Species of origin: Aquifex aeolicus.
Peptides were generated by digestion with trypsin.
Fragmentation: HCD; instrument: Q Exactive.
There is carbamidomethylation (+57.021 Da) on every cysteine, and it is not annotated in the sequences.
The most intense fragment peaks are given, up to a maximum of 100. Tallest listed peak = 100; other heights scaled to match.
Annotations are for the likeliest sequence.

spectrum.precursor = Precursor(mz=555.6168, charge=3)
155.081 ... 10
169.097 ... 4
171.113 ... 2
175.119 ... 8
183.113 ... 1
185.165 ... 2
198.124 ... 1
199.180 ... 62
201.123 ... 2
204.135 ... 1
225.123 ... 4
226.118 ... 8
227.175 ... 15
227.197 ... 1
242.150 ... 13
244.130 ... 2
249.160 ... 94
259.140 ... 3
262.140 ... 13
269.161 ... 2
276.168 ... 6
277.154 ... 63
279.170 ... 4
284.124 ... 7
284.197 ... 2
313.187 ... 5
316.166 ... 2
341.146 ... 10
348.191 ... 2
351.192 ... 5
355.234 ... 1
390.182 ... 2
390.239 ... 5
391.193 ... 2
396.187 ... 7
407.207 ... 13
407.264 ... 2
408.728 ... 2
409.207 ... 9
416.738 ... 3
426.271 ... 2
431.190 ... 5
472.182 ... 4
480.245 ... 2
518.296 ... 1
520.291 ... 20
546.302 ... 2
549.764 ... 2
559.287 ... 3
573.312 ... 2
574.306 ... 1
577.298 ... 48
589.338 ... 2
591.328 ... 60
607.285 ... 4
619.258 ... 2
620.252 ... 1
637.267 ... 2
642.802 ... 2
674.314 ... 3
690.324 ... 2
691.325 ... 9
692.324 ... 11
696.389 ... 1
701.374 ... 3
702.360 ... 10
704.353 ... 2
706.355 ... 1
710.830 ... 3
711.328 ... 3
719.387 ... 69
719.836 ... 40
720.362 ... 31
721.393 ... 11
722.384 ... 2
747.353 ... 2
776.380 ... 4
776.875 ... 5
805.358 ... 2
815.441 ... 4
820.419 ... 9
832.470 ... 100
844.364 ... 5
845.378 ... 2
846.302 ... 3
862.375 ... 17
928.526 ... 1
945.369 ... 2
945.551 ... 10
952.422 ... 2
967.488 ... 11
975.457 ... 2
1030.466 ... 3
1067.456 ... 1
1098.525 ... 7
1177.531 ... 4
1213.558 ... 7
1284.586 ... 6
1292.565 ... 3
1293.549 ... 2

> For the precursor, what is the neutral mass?
Take the m/z, subtract 1.00728, multiply what remains by 3, and you get 1663.829 Da.

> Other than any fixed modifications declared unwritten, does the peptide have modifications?
None to report.

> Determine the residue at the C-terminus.
K = lysine.

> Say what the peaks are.
262.14: y2
409.21: y3
480.25: y4
577.30: y5
692.32: y6
820.42: y7
967.49: y8
1098.53: y9
549.76: y9^2+
1213.56: y10
607.29: y10^2+
1284.59: y11
642.80: y11^2+
691.33: y12^2+
719.84: y13^2+
776.38: y14^2+
227.18: b2
284.20: b3
702.36: b13^2+
244.13: y2-18
391.19: y3-18
559.29: y5-18
674.31: y6-18
710.83: y13-18^2+
711.33: y13-17^2+
199.18: a2
226.12: int. GPA
284.12: int. PAD
316.17: int. PAF
341.15: int. GPAD
431.19: int. DPAF
690.32: int. PADMFK
776.88: y14^2+ isotope

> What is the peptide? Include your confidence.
{"LIGPADMFKDPAFDK": "confident"}
Probable co-eluting peptide: YLLQALMTR (2+), giving y1 175.12, y2 276.17, b2 277.15, b3 390.24, y3 407.21, b4 518.30, y4 520.29, b5 589.34, y5 591.33, y6 719.39, y7 832.47, y8 945.55